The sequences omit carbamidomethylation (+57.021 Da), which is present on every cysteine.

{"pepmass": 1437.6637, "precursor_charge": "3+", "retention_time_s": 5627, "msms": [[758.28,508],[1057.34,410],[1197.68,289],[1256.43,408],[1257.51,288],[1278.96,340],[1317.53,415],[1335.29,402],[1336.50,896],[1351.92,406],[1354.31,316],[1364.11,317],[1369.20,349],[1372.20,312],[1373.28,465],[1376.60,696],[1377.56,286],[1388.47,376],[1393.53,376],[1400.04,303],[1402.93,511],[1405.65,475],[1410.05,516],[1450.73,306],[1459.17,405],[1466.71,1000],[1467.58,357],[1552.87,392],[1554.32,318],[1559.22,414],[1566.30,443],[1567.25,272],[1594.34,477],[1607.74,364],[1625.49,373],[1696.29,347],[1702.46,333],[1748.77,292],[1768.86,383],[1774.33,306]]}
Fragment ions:
mz,ion
758.28,y7
1057.34,y10
1197.68,y23^2+
1257.51,y12
1278.96,y24^2+
1336.50,y25^2+
1372.20,b24^2+
1393.53,b12
1410.05,y26^2+
1467.58,y14
1566.30,y29^2+
1696.29,y31^2+
Peptide call: EM[Oxidation]QENDASMQNVVFDYLHATAFQGTPLAQ[Deamidated]AVEGPSENVR (tentative, 40%); alternatively EMQENDASM[Oxidation]QNVVFDYLHATAFQGTPLAQ[Deamidated]AVEGPSENVR (doubtful, 25%); alternatively EMQENDASM[Oxidation]QNVVFDYLHATAFQGTPLAQAVEGPSENVR via the M+1 peak (doubtful, 20%)
Observed mass: 4309.969 Da

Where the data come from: Enzyme: trypsin. Fragmentation type: CID. Fragment tolerance: 0.5 m/z.